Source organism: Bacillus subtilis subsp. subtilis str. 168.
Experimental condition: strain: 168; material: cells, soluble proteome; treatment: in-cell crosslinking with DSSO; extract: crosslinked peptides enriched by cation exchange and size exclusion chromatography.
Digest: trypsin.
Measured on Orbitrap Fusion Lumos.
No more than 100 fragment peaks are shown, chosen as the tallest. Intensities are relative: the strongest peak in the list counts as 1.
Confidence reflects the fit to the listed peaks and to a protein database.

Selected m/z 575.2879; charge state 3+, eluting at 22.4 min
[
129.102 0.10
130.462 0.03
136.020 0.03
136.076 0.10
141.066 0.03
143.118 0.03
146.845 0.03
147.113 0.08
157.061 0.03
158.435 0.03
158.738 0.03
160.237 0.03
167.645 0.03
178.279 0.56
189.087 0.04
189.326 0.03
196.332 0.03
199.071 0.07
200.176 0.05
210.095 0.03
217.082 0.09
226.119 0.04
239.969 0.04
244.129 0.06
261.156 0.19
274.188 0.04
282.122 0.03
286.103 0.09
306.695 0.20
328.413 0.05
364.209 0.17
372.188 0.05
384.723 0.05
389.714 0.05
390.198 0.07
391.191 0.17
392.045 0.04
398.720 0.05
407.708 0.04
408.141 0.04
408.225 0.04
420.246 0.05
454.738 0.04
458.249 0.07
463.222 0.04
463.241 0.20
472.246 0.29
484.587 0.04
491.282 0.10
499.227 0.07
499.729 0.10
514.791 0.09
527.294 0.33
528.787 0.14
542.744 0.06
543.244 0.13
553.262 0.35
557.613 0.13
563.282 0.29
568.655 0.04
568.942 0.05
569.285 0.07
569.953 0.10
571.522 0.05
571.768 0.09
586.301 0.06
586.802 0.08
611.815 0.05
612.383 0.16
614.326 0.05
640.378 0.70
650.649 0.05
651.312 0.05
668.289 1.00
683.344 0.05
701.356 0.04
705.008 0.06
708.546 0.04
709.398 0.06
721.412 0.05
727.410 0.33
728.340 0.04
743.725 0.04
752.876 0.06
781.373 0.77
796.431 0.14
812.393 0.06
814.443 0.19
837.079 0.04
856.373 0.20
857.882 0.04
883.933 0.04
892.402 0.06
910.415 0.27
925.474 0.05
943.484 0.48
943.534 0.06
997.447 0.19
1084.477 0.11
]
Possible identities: {"LREAGISSEIDYENK": "very high, 99%"}
Modifications: none | Calculated mass: 1722.8424 Da | Precursor error: -0.3 ppm | Explained intensity: 64% | Backbone bonds with an ion: 10 of 14 | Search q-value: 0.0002 | Source protein: Histidine--tRNA ligase (hisS, O32039) | Protein's organism: Bacillus subtilis | Observed mass: 1722.842 Da
Peak assignments: 129.10 (y1-H2O+) | 136.08 (Imm-Y) | 147.11 (y1+) | 189.09 (int SE-CO) | 199.07 (int SE-H2O) | 217.08 (int SE) | 244.13 (y2-NH3+) | 261.16 (y2+) | 364.21 (b7++) | 372.19 (y3-H2O+) | 390.20 (y3+) | 391.19 (y6++) | 398.72 (b8-H2O++) | 408.14 (int DYE) | 463.24 (b9-H2O++) | 472.25 (b9++) | 499.23 (y8++) | 527.29 (b5+) | 528.79 (b10++) | 542.74 (y9++) | 553.26 (y4+) | 569.29 (precursor-H2O+++) | 586.30 (b11++) | 586.80 (b11++ M+1) | 612.38 (a6+) | 640.38 (b6+) | 668.29 (y5+) | 709.40 (b7-H2O+) | 727.41 (b7+) | 781.37 (y6+) | 796.43 (b8-H2O+) | 814.44 (b8+) | 892.40 (y7-H2O+) | 910.42 (y7+) | 925.47 (b9-H2O+) | 943.48 (b9+) | 997.45 (y8+) | 1084.48 (y9+)